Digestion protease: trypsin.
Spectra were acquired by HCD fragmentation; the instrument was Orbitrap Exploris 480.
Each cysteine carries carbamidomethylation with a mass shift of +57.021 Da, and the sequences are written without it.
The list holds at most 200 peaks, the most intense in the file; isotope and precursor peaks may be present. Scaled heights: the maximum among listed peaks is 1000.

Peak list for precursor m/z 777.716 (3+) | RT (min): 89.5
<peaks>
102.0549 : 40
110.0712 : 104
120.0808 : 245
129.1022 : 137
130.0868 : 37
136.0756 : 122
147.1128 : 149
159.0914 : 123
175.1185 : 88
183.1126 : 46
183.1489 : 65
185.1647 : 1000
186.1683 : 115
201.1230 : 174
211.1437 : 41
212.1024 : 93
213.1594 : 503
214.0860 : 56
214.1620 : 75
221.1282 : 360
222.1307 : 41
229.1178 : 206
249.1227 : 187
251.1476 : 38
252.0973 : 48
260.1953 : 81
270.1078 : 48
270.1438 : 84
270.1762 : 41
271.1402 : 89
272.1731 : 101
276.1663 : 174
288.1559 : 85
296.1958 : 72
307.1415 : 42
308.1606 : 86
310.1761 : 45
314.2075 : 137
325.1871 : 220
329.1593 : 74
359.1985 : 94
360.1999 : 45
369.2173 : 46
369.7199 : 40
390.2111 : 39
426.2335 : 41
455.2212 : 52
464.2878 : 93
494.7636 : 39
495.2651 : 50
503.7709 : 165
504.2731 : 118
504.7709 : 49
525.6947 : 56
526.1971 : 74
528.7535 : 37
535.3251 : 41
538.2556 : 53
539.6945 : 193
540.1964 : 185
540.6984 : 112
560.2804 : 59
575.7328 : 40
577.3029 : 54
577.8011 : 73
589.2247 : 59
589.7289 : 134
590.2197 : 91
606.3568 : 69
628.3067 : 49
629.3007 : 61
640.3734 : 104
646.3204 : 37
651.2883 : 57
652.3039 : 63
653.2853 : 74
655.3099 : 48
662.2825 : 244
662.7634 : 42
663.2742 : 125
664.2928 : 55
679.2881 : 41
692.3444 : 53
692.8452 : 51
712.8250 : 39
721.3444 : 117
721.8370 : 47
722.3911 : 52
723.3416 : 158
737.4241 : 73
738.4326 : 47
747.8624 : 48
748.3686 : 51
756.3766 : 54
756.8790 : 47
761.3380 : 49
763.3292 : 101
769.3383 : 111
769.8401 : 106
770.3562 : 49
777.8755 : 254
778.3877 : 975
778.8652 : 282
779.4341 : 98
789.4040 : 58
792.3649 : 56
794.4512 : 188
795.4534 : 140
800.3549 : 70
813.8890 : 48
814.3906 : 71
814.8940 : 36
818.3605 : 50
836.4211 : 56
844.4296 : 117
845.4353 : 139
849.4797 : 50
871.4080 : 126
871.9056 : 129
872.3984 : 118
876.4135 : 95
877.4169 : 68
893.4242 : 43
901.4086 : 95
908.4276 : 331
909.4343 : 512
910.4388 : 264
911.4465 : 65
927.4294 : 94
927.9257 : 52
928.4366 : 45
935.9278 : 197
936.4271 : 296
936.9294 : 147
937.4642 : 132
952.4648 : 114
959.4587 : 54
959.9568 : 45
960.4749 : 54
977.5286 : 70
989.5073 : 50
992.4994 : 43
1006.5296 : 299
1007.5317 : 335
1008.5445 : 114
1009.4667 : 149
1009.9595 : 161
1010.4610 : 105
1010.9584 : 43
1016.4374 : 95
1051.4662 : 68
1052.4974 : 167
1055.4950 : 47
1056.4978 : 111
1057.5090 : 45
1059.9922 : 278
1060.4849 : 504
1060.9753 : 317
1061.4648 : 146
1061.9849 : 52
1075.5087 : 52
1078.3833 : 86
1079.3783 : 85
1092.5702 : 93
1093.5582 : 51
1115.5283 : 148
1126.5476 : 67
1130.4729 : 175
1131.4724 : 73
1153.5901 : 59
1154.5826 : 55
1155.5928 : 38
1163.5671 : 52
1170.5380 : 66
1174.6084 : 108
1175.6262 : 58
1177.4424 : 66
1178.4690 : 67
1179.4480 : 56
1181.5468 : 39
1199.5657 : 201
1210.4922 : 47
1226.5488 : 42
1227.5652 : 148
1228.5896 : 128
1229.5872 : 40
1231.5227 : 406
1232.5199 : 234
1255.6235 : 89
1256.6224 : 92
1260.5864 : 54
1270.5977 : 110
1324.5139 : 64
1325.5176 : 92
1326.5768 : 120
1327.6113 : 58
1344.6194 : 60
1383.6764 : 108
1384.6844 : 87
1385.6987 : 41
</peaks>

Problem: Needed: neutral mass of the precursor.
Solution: (m/z − 1.00728) × 3 = 2330.126 Da.

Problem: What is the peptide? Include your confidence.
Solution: LVTFEDDQGAYDQKDAAGFIK
Confidence: 90%
Next best: none

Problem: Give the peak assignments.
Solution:
m/z 102.0549: Imm-E
m/z 120.0808: Imm-F
m/z 129.1022: y1-H2O
m/z 130.0868: y1-NH3
m/z 136.0756: Imm-Y
m/z 147.1128: y1
m/z 185.1647: a2
m/z 186.1683: a2 isotope
m/z 213.1594: b2
m/z 214.1620: b2 isotope
m/z 260.1953: y2
m/z 296.1958: b3-H2O
m/z 314.2075: b3
m/z 464.2878: y4
m/z 535.3251: y5
m/z 606.3568: y6
m/z 692.3444: y13^2
m/z 692.8452: y13^2 isotope
m/z 747.8624: y14-NH3^2
m/z 748.3686: y14-NH3^2 isotope
m/z 756.3766: y14^2
m/z 756.8790: y14^2 isotope
m/z 813.8890: y15^2
m/z 814.3906: y15^2 isotope
m/z 814.8940: y15^2 2nd isotope
m/z 849.4797: y8
m/z 871.4080: y16^2
m/z 871.9056: y16^2 isotope
m/z 927.4294: y17-NH3^2
m/z 927.9257: y17-NH3^2 isotope
m/z 935.9278: y17^2
m/z 936.4271: y17^2 isotope
m/z 936.9294: y17^2 2nd isotope
m/z 977.5286: y9
m/z 1009.4667: y18^2
m/z 1009.9595: y18^2 isotope
m/z 1010.4610: y18^2 2nd isotope
m/z 1010.9584: y18^2 3rd isotope
m/z 1051.4662: y19-NH3^2
m/z 1059.9922: y19^2
m/z 1060.4849: y19^2 isotope
m/z 1092.5702: y10
m/z 1255.6235: y11
m/z 1256.6224: y11 isotope
m/z 1383.6764: y13
m/z 1384.6844: y13 isotope
m/z 1385.6987: y13 2nd isotope

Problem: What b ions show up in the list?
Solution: b2 and b3.

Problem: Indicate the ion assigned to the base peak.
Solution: The peak at m/z 185.1647 is assigned to a2, which represents the first 2 residues (LV), charge 1+, minus CO.

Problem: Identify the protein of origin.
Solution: Argininosuccinate synthase 2 (argG2, Q1MAN9, Rhizobium johnstonii), residues 371 to 391; it is shared, with other genes numbering 1.

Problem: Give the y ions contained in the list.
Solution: y1, y2, y4, y5, y6, y8, y9, y10, y11, y13, y14, y15, y16, y17, y18 and y19.